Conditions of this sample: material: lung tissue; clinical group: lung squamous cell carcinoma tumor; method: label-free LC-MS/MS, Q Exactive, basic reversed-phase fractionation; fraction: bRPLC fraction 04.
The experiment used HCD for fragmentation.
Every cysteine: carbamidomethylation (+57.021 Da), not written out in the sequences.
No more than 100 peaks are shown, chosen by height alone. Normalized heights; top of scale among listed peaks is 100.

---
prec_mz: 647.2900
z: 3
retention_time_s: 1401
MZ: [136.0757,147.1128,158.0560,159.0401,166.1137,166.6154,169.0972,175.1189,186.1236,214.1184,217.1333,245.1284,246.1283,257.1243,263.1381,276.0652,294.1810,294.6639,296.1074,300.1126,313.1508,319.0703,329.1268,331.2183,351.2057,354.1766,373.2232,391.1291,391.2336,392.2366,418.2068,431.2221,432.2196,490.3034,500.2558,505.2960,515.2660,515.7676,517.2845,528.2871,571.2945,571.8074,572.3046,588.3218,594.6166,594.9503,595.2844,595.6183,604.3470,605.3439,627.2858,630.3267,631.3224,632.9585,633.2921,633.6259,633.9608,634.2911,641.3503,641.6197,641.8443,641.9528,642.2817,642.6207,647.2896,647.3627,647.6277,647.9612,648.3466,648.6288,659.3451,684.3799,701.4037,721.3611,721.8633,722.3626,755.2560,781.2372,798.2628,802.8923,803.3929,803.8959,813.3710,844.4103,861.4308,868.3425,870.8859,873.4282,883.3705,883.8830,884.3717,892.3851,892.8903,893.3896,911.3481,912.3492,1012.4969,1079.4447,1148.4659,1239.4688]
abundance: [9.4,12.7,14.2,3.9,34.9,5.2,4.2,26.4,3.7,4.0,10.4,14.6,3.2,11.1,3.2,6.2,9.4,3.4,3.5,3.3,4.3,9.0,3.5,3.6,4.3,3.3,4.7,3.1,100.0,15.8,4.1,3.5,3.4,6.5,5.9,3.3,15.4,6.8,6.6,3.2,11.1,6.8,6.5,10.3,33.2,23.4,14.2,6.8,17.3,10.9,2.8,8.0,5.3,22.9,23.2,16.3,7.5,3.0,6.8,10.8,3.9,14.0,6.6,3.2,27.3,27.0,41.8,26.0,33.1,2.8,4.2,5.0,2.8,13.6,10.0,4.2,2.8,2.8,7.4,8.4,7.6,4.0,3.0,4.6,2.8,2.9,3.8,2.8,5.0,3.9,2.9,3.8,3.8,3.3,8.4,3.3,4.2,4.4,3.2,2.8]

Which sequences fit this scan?
[+43.0058]-DCYCRIPACIAGERR [strong]

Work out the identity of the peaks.
136.0757: imm. Y, 159.0401: b1, 166.1137: y2++, 166.6154: y2++ isotope, 175.1189: y1, 294.6639: y5++, 319.0703: b2, 329.1268: internal-PAC, 331.2183: y2, 351.2057: y6++, 431.2221: y7++, 500.2558: y4-NH3, 515.2660: y9++, 515.7676: y9++ isotope, 517.2845: y4, 571.2945: y5-NH3, 571.8074: y10++, 572.3046: y10++ isotope, 588.3218: y5, 594.6166: y14+++, 594.9503: y14+++ isotope, 595.2844: y14+++ 2nd isotope, 595.6183: y14+++ 3rd isotope, 641.3503: y11-NH3++, 641.6197: parent-NH3+++, 641.9528: parent-NH3+++ isotope, 642.2817: parent-NH3+++ 2nd isotope, 642.6207: parent-NH3+++ 3rd isotope, 647.2896: parent+++, 647.6277: parent+++ isotope, 647.9612: parent+++ 2nd isotope, 684.3799: y6-NH3, 701.4037: y6, 721.3611: y12-NH3++, 721.8633: y12-NH3++ isotope, 722.3626: y12-NH3++ 2nd isotope, 781.2372: b5-NH3, 798.2628: b5, 802.8923: y13-NH3++, 803.3929: y13-NH3++ isotope, 803.8959: y13-NH3++ 2nd isotope, 844.4103: y7-NH3, 861.4308: y7, 911.3481: b6, 912.3492: b6 isotope, 1012.4969: y9-NH3, 1079.4447: b8, 1239.4688: b9